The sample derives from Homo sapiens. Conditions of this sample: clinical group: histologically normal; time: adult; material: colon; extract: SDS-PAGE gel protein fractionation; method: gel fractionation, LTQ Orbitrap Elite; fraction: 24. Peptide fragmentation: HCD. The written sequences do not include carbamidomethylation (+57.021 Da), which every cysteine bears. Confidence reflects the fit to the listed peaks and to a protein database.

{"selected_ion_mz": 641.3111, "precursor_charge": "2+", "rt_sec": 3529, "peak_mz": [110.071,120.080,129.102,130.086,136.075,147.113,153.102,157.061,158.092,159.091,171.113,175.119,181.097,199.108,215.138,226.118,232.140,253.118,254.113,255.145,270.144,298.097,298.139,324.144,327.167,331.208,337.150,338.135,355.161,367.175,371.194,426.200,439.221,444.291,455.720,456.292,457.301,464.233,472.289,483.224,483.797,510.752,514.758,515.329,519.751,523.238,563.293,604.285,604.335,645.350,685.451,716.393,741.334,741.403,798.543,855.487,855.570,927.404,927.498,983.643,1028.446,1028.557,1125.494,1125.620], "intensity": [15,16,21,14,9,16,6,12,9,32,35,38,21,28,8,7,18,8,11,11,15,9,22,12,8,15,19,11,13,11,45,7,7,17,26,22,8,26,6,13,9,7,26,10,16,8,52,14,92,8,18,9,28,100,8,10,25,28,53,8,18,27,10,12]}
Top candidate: [+42.0106]-NPTWHCIVGR 99%
Mods: acetylation on the N-terminus
Elemental formula: C56H84N18O15S
Calculated monoisotopic mass: 1280.6084 Da
Precursor mass error: -0.6 ppm
Intensity explained: 36%
Backbone bonds with an ion: 8 of 9
Precursor neutral mass: 1280.608 Da
Residues the ladder does not order: H5-C6
Annotated peaks:
immonium H	110.071
b1	157.061
y1-NH3	158.092
immonium W	159.091
internal PT-CO	171.113
y1	175.119
internal PT-H2O	181.097
internal PT	199.108
a2	226.118
y2	232.140
b2	254.113
internal HC	298.097
internal WH	324.144
a3	327.167
y3	331.208
b3-H2O	337.150
b3-NH3	338.135
b3	355.161
y6++	371.194
y4	444.291
y7-NH3++	455.720
y7++	464.233
y8++	514.758